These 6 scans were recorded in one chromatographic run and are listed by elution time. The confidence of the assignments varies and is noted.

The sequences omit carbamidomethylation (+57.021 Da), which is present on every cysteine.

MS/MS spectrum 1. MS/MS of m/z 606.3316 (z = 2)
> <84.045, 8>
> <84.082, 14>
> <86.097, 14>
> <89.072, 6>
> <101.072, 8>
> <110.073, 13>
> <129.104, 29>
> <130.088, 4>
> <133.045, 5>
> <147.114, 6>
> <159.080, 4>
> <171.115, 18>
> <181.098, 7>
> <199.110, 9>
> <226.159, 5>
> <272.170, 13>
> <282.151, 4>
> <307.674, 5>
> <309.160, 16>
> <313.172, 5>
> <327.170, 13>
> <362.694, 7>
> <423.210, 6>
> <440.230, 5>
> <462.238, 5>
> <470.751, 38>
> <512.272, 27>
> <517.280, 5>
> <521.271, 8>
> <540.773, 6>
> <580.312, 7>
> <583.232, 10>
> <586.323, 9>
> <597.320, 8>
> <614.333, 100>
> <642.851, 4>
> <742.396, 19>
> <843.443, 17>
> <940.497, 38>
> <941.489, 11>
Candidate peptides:
  LGTPTQPGSTPR - 99%
Residues the ladder does not order: L1-G2, G8-R12
Annotation: 614.333 y6+, 940.497 y9+, 470.751 y9++, 512.272 y10-H2O++, 742.396 y7+, 171.115 b2+, 843.443 y8+, 309.160 internal PTQ-H2O, 86.097 L/I immonium, 327.170 internal PTQ, 199.110 internal TP, 84.045 Q-NH3 immonium, 521.271 y10++, 101.072 Q immonium, 597.320 p-H2O++, 181.098 internal TP-H2O, 580.312 b6-H2O+, 362.694 y7-H2O++, 462.238 y9-NH3++, 307.674 y6++, 517.280 y5+, 159.080 internal GT

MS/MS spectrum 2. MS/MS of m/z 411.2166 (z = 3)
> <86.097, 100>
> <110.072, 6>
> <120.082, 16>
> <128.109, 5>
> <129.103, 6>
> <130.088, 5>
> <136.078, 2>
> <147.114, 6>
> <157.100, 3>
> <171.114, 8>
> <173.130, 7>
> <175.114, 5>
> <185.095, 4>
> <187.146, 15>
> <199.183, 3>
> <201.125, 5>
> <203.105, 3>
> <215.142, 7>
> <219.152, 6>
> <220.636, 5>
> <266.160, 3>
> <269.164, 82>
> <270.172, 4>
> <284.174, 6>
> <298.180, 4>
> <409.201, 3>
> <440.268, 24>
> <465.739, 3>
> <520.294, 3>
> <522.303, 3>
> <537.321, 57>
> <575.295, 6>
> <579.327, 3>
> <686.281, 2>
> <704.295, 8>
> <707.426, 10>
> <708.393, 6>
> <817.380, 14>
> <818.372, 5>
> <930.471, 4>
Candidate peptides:
  VTTLLECMHK - 95%
Residues the ladder does not order: V1-T2, E6-M8
Annotation: 86.097 L/I immonium, 817.380 y6+, 704.295 y5+, 173.130 a2+, 147.114 y1+, 129.103 y1-H2O+, 110.072 H immonium, 284.174 y2+, 201.125 b2+, 130.088 y1-NH3+, 930.471 y7+, 409.201 y6++, 465.739 y7++, 686.281 y5-H2O+

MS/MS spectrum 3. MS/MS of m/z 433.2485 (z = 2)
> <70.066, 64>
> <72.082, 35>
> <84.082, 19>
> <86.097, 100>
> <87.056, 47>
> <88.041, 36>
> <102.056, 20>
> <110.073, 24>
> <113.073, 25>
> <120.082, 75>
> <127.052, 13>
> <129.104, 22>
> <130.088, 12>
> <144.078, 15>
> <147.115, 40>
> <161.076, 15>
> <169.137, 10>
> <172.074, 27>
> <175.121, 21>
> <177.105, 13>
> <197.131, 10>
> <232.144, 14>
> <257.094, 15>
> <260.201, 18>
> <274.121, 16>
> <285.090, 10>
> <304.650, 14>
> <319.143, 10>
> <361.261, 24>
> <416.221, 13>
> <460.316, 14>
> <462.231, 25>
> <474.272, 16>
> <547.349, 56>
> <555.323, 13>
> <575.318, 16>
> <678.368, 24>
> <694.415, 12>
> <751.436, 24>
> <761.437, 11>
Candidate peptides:
  NGFSVTLK - 99%
Residues the ladder does not order: V5-T6
Annotation: 86.097 L/I immonium, 120.082 F immonium, 547.349 y5+, 87.056 a1+, 147.115 y1+, 72.082 V immonium, 172.074 b2+, 751.436 y7+, 129.104 y1-H2O+, 84.082 K-NH3 immonium, 260.201 y2+, 144.078 a2+, 460.316 y4+, 694.415 y6+, 130.088 y1-NH3+, 319.143 b3+

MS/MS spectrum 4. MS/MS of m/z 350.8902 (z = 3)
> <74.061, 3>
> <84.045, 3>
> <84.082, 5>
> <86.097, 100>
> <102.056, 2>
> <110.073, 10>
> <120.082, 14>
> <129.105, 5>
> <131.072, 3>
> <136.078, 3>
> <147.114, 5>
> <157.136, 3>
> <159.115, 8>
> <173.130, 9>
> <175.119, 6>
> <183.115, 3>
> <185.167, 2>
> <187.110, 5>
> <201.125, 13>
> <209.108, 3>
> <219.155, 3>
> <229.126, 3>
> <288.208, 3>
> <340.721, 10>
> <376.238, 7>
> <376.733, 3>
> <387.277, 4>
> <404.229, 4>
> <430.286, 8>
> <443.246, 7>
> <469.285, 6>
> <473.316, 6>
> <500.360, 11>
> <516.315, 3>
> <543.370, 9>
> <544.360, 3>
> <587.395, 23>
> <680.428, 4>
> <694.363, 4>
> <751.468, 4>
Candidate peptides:
  ISVAHLLAAR - 99%
Residues the ladder does not order: L7-A9
Annotation: 86.097 L/I immonium, 201.125 b2+, 340.721 y6++, 110.073 H immonium, 543.370 y5+, 173.130 a2+, 430.286 y4+, 159.115 internal SV-CO, 376.238 y7++, 175.119 y1+, 469.285 y9++, 187.110 internal SV, 751.468 y7+, 680.428 y6+, 209.108 internal AH, 183.115 b2-H2O+, 229.126 y2-NH3+

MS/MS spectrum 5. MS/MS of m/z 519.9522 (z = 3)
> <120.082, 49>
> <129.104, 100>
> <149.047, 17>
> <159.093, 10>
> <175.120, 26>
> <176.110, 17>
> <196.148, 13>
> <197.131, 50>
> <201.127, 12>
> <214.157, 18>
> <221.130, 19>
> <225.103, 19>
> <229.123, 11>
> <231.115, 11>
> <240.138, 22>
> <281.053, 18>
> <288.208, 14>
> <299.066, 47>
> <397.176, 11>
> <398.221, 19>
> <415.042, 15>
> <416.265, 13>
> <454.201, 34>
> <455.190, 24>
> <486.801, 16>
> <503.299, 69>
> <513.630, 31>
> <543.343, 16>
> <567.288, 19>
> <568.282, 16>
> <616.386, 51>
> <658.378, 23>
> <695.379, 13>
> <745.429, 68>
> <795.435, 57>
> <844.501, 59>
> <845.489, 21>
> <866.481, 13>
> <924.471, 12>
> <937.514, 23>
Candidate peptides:
  FTVSSVAAPSWLHR - 25%
Annotation: 795.435 y6+, 120.082 F immonium, 175.120 y1+, 937.514 y8+, 398.221 y6++, 221.130 a2+, 231.115 b2-H2O+, 159.093 W immonium

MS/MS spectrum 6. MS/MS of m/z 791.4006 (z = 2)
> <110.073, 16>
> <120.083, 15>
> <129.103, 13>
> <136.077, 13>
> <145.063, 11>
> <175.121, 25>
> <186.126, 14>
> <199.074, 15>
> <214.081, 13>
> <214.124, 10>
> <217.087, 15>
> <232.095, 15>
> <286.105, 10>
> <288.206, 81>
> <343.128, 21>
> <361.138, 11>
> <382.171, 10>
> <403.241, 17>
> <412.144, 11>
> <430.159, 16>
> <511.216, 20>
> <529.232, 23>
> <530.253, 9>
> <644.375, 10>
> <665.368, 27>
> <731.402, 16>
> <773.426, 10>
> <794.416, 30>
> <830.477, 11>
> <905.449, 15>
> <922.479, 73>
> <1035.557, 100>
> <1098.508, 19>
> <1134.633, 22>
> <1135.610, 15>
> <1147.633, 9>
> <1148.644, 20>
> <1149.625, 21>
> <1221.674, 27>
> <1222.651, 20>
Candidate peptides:
  SGSESVIQEYVDLR - 99%
Residues the ladder does not order: S1-G2, Y10-D12
Annotation: 1035.557 y8+, 288.206 y2+, 922.479 y7+, 794.416 y6+, 665.368 y5+, 1221.674 y10+, 175.121 y1+, 529.232 b6-H2O+, 1134.633 y9+, 343.128 b4-H2O+, 430.159 b5-H2O+, 905.449 y7-NH3+, 232.095 b3+, 214.081 b3-H2O+, 136.077 Y immonium, 145.063 b2+, 361.138 b4+

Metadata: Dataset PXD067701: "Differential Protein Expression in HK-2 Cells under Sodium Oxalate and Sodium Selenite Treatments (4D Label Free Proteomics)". Species: Homo sapiens. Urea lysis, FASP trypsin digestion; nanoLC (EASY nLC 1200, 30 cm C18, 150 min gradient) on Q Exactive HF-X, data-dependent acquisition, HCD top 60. Conditions of this sample: strain: HK-2; material: cells. The digestion used trypsin. The method of fragmentation was HCD.